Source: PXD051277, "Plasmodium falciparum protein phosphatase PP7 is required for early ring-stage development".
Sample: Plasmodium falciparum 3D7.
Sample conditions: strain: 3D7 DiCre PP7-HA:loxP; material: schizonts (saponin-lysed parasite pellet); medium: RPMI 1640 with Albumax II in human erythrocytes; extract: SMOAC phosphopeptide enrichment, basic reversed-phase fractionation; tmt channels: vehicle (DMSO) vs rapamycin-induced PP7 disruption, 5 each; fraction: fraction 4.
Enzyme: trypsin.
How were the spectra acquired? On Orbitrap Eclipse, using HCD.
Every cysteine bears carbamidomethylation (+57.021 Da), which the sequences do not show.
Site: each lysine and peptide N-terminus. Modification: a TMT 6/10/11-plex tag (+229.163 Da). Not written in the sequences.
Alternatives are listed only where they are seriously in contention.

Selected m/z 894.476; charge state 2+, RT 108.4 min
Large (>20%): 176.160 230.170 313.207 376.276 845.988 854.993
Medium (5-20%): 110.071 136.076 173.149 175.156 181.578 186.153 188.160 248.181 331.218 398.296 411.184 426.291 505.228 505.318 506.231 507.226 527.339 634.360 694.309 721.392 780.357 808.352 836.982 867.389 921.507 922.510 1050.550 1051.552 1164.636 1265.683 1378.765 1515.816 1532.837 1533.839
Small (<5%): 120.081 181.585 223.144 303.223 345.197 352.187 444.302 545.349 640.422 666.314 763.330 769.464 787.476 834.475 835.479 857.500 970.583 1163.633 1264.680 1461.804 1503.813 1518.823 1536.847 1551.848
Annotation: 230.170 tag ion; 376.276 y1; 411.184 b1; 426.291 b2-H3PO4; 505.318 y2; 527.339 b3-H3PO4; 634.360 y3; 640.422 b4-H3PO4; 721.392 y4; 769.464 b5-H3PO4; 834.475 y5; 835.479 y5 iso1; 921.507 y6; 1050.550 y7; 1163.633 y8; 1264.680 y9
Candidates, best first: {"T[Phospho]ITLESLSEEK": "strong", "TIT[Phospho]LESLSEEK": "very weak"}
Too few site-determining ions to place the modification firmly.
Modifications: phosphorylation on T1
Monoisotopic mass: 1786.9371 Da
Explained intensity: 35%
Backbone bonds with an ion: 10 of 10
Source protein: Uncharacterized protein (PF3D7_1217500, Q8I5N3)
Position in protein: 2-12
Order not shown by the fragments: none